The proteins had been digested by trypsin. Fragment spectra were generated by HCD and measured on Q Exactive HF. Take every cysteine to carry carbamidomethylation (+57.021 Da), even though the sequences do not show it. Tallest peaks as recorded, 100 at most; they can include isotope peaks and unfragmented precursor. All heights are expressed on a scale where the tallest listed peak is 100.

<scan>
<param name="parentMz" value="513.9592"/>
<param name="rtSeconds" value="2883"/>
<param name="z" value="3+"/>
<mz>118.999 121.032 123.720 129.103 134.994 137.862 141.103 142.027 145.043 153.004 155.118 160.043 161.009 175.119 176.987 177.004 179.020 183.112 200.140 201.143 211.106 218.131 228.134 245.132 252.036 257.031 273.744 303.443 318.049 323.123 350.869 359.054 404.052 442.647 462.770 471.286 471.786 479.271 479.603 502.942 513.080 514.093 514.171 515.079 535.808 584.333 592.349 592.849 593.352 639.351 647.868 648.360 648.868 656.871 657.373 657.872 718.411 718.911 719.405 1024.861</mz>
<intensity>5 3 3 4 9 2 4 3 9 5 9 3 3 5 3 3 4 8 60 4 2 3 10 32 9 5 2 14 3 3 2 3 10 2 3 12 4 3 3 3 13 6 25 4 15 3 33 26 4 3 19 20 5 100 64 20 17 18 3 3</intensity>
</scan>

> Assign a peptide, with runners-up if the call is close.
* NIELEVRNPTKAR | 99%

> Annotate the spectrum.
175.119: y1, 200.140: a2, 201.143: a2 isotope, 211.106: b2-NH3, 228.134: b2, 462.770: y8-NH3++, 471.286: y8++, 471.786: y8++ isotope, 535.808: y9++, 592.349: y10++, 592.849: y10++ isotope, 593.352: y10++ 2nd isotope, 639.351: b11-NH3++, 648.360: y11-NH3++, 648.868: y11-NH3++ isotope, 656.871: y11++, 657.373: y11++ isotope, 657.872: y11++ 2nd isotope

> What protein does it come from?
Ribosome biogenesis protein NOP53 (Dvir\GJ15381, B4MD84), residues 112 to 124.

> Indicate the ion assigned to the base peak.
m/z 656.871 is labelled y11++, which refers to the last 11 residues (ELEVRNPTKAR), charge 2+.